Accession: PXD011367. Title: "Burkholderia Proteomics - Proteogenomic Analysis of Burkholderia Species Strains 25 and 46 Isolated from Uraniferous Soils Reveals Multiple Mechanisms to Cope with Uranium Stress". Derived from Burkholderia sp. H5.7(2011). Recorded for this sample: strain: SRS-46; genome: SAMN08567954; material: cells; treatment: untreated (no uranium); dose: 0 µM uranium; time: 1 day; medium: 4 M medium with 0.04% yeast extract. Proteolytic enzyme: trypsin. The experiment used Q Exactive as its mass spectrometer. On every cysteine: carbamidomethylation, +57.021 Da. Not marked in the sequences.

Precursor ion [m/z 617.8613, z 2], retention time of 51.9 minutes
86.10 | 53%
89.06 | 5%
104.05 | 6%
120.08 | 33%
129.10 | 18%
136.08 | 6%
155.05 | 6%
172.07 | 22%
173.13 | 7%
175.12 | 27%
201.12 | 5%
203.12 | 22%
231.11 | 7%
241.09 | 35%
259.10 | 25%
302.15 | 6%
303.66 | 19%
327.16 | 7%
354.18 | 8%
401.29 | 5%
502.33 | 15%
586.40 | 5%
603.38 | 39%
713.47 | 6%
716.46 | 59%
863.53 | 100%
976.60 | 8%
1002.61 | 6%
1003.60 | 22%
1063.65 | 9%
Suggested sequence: GNSLFLTTLLR, probability 99%
Modified residues: none
Mass error: -0.1 ppm
Matched intensity: 76%
Cleavages seen: 8 of 10
Neutral mass: 1233.708 Da
Order not fixed by the main ion series: G1-N2
Annotated peaks:
| m/z | ion |
|---|---|
| 86.10 | L/I immonium |
| 120.08 | F immonium |
| 155.05 | b2-NH3+ |
| 172.07 | b2+ |
| 173.13 | SL-CO internal |
| 175.12 | y1+ |
| 201.12 | SL internal |
| 241.09 | b3-H2O+ |
| 259.10 | b3+ |
| 354.18 | b4-H2O+ |
| 401.29 | y3+ |
| 502.33 | y4+ |
| 603.38 | y5+ |
| 716.46 | y6+ |
| 863.53 | y7+ |
| 1063.65 | y9+ |